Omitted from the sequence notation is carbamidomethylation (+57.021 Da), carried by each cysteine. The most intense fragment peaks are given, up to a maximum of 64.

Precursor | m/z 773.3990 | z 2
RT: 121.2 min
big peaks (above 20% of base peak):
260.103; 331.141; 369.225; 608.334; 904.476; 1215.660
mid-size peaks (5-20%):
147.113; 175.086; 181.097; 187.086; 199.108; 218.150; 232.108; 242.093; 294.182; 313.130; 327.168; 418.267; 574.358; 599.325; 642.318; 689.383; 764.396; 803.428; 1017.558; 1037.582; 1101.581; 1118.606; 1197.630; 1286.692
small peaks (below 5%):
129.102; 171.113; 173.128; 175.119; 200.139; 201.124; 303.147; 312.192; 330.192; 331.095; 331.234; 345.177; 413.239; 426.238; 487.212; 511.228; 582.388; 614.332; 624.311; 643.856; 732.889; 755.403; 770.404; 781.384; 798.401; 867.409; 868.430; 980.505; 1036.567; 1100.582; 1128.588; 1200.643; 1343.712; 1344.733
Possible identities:
1. W[+15.9949]GAPTITNDGVSIAK [85%]
2. other [15%]
Modifications: oxidation on W1; Molecular formula: C68H108N18O23; Theoretical neutral mass: 1544.7835 Da; Mass error: -0.0 ppm; Share of listed intensity explained: 82%; Bond coverage: 13 of 14; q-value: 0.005; From protein: Chaperonin GroEL 2 (groEL2, P9WPE7); Neutral mass: 1544.783 Da
Ion assignments:
- y1-H2O, 129.102
- y1, 147.113
- int(PT-CO), 171.113
- a1, 175.086
- int(PT-H2O), 181.097
- int(PT), 199.108
- y2-H2O, 200.139
- y2-NH3, 201.124
- y2, 218.150
- a2, 232.108
- b2-H2O, 242.093
- b2, 260.103
- int(PTI-H2O), 294.182
- a3, 303.147
- int(PTI), 312.192
- b3-H2O, 313.130
- int(GAPT), 327.168
- b3, 331.141
- y3, 331.234
- int(PTIT), 413.239
- y4, 418.267
- b5-H2O, 511.228
- y6, 574.358
- y12-H2O^2, 599.325
- y12^2, 608.334
- b6-H2O, 624.311
- y13^2, 643.856
- y7, 689.383
- p-H2O^2, 764.396
- y8, 803.428
- y9, 904.476
- y10, 1017.558
- y11-NH3, 1101.581
- y11, 1118.606
- y12, 1215.660
- y13, 1286.692
- y14, 1343.712

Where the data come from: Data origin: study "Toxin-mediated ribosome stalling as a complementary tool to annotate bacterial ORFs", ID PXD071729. Sample origin: Mycobacterium tuberculosis H37Rv. The digestion used trypsin. MS/MS acquired on Orbitrap Eclipse.